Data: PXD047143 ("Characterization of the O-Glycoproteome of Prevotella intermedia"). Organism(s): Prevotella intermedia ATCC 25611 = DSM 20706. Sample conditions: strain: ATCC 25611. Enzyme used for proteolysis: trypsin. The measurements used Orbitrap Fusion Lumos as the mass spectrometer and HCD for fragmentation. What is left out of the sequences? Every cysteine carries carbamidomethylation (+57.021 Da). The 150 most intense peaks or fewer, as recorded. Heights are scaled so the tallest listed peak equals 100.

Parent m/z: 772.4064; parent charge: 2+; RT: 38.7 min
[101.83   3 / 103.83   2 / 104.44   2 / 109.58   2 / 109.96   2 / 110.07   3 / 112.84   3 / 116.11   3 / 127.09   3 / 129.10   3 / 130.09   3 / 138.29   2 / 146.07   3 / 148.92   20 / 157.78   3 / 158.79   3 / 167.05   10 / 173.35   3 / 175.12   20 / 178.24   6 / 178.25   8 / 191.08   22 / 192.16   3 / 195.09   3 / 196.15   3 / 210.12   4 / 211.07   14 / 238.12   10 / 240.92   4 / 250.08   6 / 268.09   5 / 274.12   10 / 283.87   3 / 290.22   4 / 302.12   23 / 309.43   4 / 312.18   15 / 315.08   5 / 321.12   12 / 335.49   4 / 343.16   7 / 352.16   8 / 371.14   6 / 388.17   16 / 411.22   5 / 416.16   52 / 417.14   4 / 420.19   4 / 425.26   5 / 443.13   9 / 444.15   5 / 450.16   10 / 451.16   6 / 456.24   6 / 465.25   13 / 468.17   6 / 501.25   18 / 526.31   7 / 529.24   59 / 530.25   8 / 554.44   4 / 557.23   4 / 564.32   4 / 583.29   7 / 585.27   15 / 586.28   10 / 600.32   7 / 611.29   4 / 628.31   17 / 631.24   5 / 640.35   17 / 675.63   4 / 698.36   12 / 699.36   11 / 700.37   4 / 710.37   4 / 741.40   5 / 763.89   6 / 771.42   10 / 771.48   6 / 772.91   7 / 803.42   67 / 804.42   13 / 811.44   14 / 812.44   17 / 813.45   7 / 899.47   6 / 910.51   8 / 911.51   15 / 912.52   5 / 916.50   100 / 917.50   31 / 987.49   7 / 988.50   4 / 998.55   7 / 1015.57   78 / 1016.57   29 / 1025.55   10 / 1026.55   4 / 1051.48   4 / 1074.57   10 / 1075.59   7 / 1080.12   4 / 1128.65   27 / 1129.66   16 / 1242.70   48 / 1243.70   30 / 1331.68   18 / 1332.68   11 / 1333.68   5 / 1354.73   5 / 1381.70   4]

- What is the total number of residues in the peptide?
  Peptide length = 12 residues.

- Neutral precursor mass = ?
  1542.798 Da [(m/z − 1.00728) × 2].

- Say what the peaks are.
  175.12: y1 +R; 312.18: y2 +H; 425.26: y3 +L; 526.31: y4 +T; 640.35: y5 +N; 803.42: y6 +Y; 916.50: y7 +I; 1015.57: y8 +V; 1128.65: y9 +L; 1242.70: y10 +N; 302.12: b2 +[Acetyl]-MQ; 416.16: b3 +N; 529.24: b4 +L; 628.31: b5 +V; 741.40: b6 +I; 899.47: y7-NH3; 998.55: y8-NH3; 611.29: b5-NH3; 146.07: a1; 274.12: a2; 388.17: a3; 501.25: a4; 600.32: a5; 763.89: precursor-NH3++; 110.07: Imm-H; 530.25: b4 iso1; 804.42: y6 iso1; 917.50: y7 iso1; 1016.57: y8 iso1; 1129.66: y9 iso1; 1243.70: y10 iso1

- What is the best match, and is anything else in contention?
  {"[Acetyl]-MQNLVIYNTLHR": "firm, 99%"}

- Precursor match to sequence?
  Against the calculated m/z of 772.4061, the error is +0.4 ppm.

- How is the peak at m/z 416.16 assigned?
  The peak at m/z 416.16 belongs to b3, i.e. the first 3 residues (MQN), charge 1+.